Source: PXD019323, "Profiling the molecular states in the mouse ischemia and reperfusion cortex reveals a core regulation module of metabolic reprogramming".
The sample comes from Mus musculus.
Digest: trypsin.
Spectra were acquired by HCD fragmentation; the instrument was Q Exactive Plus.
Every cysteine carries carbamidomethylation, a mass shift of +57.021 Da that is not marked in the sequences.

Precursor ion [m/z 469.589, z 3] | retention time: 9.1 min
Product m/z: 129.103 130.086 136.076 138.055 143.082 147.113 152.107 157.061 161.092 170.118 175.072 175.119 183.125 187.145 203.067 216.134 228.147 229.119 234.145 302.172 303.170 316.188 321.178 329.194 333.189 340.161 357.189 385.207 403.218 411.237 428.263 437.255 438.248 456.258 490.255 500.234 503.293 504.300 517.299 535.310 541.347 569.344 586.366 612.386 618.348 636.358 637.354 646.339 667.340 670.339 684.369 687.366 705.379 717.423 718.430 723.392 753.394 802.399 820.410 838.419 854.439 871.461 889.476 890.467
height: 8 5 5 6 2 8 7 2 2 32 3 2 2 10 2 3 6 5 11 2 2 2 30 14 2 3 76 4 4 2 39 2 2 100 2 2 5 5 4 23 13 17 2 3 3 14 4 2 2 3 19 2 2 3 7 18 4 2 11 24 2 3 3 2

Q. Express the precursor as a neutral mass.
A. Subtract 1.00728 from the m/z and multiply the result by 3: 1405.745 Da.

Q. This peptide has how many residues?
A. 12 residues.

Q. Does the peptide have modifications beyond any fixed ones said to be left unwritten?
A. Modified: yes (hydroxyisobutyrylation on K9).

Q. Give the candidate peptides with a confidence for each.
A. {"RAEVLDSTK[hydroxyisobutyryl]SSK": "90%"}

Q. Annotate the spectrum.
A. 147.113 is y1+ +K; 234.145 is y2+ +S; 321.178 is y3+ +S; 161.092 is y3++; 535.310 is y4+ +K[hydroxyisobutyryl]; 636.358 is y5+ +T; 723.392 is y6+ +S; 838.419 is y7+ +D; 228.147 is b2+ +RA; 357.189 is b3+ +E; 456.258 is b4+ +V; 569.344 is b5+ +L; 684.369 is b6+ +D; 129.103 is y1-H2O+; 130.086 is y1-NH3+; 216.134 is y2-H2O+; 303.170 is y3-H2O+; 517.299 is y4-H2O+; 618.348 is y5-H2O+; 705.379 is y6-H2O+; 820.410 is y7-H2O+; 340.161 is b3-NH3+; 438.248 is b4-H2O+; 667.340 is b6-NH3+; 753.394 is b7-H2O+; 854.439 is b8-H2O+; 329.194 is a3+; 428.263 is a4+; 541.347 is a5+; 157.061 is internal SS-H2O; 175.072 is internal SS; 203.067 is internal DS; 229.119 is internal EV; 302.172 is internal K[hydroxyisobutyryl]S; 316.188 is internal TK[hydroxyisobutyryl]; 385.207 is internal STK[hydroxyisobutyryl]-H2O; 403.218 is internal STK[hydroxyisobutyryl]; 490.255 is internal STK[hydroxyisobutyryl]S

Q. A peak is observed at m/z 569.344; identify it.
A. It is b5+ at m/z 569.344: the first 5 residues (RAEVL), charge 1+.

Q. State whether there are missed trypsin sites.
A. The peptide has 1, after R1.

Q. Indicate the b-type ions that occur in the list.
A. b2, b3, b4, b5 and b6.

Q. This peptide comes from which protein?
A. Cytochrome b-c1 complex subunit Rieske, mitochondrial (Uqcrfs1, Q9CR68), residues 93 to 104.